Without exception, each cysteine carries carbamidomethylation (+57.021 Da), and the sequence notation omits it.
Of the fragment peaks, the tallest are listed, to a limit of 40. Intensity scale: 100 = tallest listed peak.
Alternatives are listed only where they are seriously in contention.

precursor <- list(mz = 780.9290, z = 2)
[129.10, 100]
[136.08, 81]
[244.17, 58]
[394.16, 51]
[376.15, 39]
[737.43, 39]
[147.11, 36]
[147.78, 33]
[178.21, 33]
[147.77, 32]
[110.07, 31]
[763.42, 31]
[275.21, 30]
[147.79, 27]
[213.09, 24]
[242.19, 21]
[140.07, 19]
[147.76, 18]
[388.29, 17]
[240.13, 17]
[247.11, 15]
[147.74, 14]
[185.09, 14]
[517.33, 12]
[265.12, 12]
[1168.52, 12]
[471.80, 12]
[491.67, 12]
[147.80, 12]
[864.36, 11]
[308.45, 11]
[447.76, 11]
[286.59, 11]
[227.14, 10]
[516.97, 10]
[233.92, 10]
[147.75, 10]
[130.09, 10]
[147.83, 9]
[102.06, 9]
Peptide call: unassigned

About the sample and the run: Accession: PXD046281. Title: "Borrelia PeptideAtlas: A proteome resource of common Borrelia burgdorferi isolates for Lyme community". The origin of the sample is Borreliella burgdorferi. Recorded for this sample: run type: fraction series; strain: B31-5A4; extract: total proteome, high pH reversed-phase fractionation; fraction: fraction 10.